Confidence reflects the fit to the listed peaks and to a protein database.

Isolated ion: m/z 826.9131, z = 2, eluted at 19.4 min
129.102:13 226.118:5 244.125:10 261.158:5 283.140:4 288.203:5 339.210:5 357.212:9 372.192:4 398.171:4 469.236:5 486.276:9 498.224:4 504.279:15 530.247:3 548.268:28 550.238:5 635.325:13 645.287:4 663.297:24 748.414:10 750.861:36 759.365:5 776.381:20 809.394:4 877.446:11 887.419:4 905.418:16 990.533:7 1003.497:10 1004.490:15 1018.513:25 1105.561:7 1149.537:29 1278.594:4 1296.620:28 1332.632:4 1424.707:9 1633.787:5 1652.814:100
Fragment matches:
129.10 → y1-H2O
244.13 → y2-NH3
261.16 → y2
357.21 → b3
372.19 → y3-H2O
486.28 → b4-H2O
504.28 → b4
530.25 → y5-H2O
548.27 → y5
635.33 → b5
645.29 → y6-H2O
663.30 → y6
748.41 → b6
759.37 → y7-NH3
776.38 → y7
877.45 → b7
887.42 → y8-H2O
905.42 → y8
990.53 → b8
1018.51 → y9
1105.56 → b9
1149.54 → y10
1278.59 → y11-H2O
1296.62 → y11
1424.71 → y12
1652.81 → precursor
Sequences that fit:
- IDKFMLELDGTENK (99%)
Mods: none | Formula: C72H117N17O25S | Mass error: -0.7 ppm | Intensity explained: 79% | Bonds covered: 9 of 13 | Neutral mass: 1651.812 Da | Stretches of unproven order: I1-D2, G10-E12, N13-K14

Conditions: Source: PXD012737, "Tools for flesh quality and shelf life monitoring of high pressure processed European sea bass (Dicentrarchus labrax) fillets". Taxon: Dicentrarchus labrax. Sample conditions: run type: pooled QC. The digesting enzyme was trypsin. Acquisition was done on TripleTOF 5600.